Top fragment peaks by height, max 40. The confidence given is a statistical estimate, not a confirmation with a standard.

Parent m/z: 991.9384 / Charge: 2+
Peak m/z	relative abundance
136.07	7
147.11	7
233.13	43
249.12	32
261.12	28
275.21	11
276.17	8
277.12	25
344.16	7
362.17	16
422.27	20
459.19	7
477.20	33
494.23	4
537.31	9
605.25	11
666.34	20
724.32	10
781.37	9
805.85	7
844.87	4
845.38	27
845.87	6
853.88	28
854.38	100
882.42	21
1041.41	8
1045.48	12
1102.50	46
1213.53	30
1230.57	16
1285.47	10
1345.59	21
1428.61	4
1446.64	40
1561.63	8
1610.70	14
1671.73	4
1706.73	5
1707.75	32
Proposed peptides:
* FEPYTDQGYTDEDFKK - confident
Mods: none
Precursor mass error: +2.1 ppm
Explained intensity: 72%
Bond coverage: 13 of 15
Precursor neutral mass: 1981.862 Da
Order not shown by the fragments: F1-E2, P3-Y4
Peak labels: 1102.50 y9 | 233.13 int(PY-CO) | 1446.64 y12 | 477.20 int(PYTD) | 249.12 a2 | 1213.53 y10-NH3 | 853.88 y14++ | 261.12 int(PY) | 845.38 y14-NH3++ | 277.12 b2 | 882.42 y7 | 1345.59 y11 | 422.27 y3 | 666.34 y5 | 362.17 int(PYT) | 1230.57 y10 | 1045.48 y8 | 275.21 y2 | 605.25 int(PYTDQ) | 537.31 y4 | 781.37 y6 | 276.17 int(FK) | 344.16 int(PYT-H2O) | 136.07 immonium Y | 147.11 y1 | 1706.73 y14 | 844.87 y14-H2O++

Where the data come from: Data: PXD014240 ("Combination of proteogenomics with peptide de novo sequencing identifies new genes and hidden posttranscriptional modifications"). The sample derives from Sordaria macrospora. Conditions of this sample: strain: R19027 (wild type); genotype: wild type; genome: PRJNA391581; material: mycelium; time: 7 days; medium: BMM liquid medium; method: trypsin digestion, pH 8. Digestion: trypsin.